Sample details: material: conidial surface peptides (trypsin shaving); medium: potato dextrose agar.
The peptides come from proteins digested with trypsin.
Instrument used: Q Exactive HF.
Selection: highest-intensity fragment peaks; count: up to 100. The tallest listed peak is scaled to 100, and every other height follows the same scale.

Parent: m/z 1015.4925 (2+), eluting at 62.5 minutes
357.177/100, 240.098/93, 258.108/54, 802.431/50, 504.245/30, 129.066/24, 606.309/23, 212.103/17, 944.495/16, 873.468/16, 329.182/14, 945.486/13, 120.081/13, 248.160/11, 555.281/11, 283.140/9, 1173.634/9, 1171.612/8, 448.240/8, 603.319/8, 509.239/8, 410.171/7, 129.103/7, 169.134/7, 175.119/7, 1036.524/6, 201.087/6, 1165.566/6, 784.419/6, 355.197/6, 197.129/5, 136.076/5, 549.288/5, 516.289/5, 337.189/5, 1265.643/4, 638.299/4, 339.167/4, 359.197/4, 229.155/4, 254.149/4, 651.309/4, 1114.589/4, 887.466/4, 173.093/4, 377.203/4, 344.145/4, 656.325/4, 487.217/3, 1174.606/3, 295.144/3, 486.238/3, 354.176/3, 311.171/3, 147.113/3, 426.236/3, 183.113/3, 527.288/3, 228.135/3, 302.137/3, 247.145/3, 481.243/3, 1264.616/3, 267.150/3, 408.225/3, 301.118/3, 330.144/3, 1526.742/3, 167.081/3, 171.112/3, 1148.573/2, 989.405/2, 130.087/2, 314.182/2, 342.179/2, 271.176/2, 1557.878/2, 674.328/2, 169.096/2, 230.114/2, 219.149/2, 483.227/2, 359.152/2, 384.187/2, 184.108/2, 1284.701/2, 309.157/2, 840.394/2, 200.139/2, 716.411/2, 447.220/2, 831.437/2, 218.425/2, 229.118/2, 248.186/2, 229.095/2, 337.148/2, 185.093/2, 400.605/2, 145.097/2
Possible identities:
1. [Acetyl]-SQVFFDVEYAPVGTAETK [99%]
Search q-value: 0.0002 | Protein match: Peptidyl-prolyl cis-trans isomerase (NFIA_080530, A1DFF2) | Order not shown by the fragments: S1-Q2, D6-V7, P11-V12
Annotation: {"357.177": "b3", "240.098": "b2-H2O", "258.108": "b2", "802.431": "y8", "504.245": "b4", "606.309": "y6", "873.468": "y9", "329.182": "a3", "120.081": "imm(F)", "248.160": "y2", "555.281": "internal PVGTAE", "448.240": "y4", "509.239": "internal VFFD", "410.171": "internal FFD", "129.103": "y1-H2O", "169.134": "internal PV-CO", "1036.524": "y10", "201.087": "internal AE", "1165.566": "y11", "784.419": "y8-H2O", "355.197": "internal PVGT", "197.129": "internal PV", "136.076": "imm(Y)", "549.288": "y5", "339.167": "b3-H2O", "254.149": "internal PVG", "651.309": "b5", "173.093": "internal TA", "377.203": "y3", "344.145": "internal DVE", "487.217": "b4-NH3", "295.144": "internal FF", "486.238": "b4-H2O", "147.113": "y1", "426.236": "internal PVGTA", "228.135": "internal QV", "302.137": "internal TAE", "247.145": "internal VF", "267.150": "internal FF-CO", "1526.742": "y14", "130.087": "y1-NH3", "169.096": "internal AP", "230.114": "a2", "219.149": "internal VF-CO", "200.139": "internal QV-CO", "229.118": "internal VE", "145.097": "internal TA-CO"}